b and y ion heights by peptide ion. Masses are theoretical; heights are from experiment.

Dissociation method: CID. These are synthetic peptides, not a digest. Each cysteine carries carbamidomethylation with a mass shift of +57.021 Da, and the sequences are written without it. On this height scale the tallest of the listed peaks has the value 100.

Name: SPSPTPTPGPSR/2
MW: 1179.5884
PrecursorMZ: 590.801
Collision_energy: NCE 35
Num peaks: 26
175.119 3 y1
185.092 12 b2
262.151 2 y2
272.124 11 b3
307.666 1 y6 2+
356.193 13 y7 2+
359.204 3 y3
369.177 4 b4
406.717 10 y8 2+
416.225 5 y4
455.243 47 y9 2+
470.225 26 b5
498.759 94 y10 2+
513.278 59 y5
547.285 18 y11 2+
567.277 4 b6
614.326 5 y6
668.325 17 b7
711.378 100 y7
765.378 2 b8
812.426 16 y8
822.399 4 b9
909.479 72 y9
919.452 3 b10
996.511 24 y10
1006.484 4 b11

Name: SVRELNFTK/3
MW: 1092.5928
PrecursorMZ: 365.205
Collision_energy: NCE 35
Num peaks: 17
147.113 1 y1
187.108 9 b2
198.118 2 y3 2+
248.160 5 y2
255.140 3 y4 2+
293.171 9 b5 2+
311.682 1 y5 2+
343.209 1 b3
350.193 15 b6 2+
395.229 21 y3
423.727 1 b7 2+
454.253 100 y7 2+
472.251 3 b4
503.788 7 y8 2+
509.272 20 y4
585.336 4 b5
699.378 1 b6

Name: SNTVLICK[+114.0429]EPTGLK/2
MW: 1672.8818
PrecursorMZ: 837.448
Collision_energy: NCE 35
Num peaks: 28
303.130 4 b3
317.218 5 y3
402.198 6 b4
418.266 3 y4
515.319 49 y5
523.769 4 y8 2+
580.311 5 y9 2+
628.366 11 b6
636.853 9 y10 2+
644.361 21 y6
679.343 3 b11 2+
686.387 12 y11 2+
707.853 4 b12 2+
736.911 20 y12 2+
764.395 11 b13 2+
788.397 14 b7
793.932 8 y13 2+
886.499 24 y7
1030.535 11 b8
1046.530 100 y8
1159.614 85 y9
1256.630 3 b10
1272.698 46 y10
1357.678 7 b11
1371.766 3 y11
1414.699 4 b12
1472.814 1 y12
1527.784 7 b13

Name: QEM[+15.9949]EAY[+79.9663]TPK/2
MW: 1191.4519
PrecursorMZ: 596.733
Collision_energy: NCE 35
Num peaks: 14
244.166 9 y2
258.108 2 b2
345.213 25 y3
405.144 2 b3
468.183 17 y7 2+
532.704 3 y8 2+
534.186 3 b4
588.243 100 y4
659.280 36 y5
788.323 11 y6
848.253 1 b6
935.358 8 y7
949.301 3 b7
1046.354 1 b8

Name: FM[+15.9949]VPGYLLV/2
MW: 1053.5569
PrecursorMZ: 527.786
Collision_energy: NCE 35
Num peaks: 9
231.170 18 y2
295.111 6 b2
344.254 24 y3
394.180 67 b3
491.232 12 b4
661.392 85 y6
711.317 48 b6
824.401 100 b7
937.485 21 b8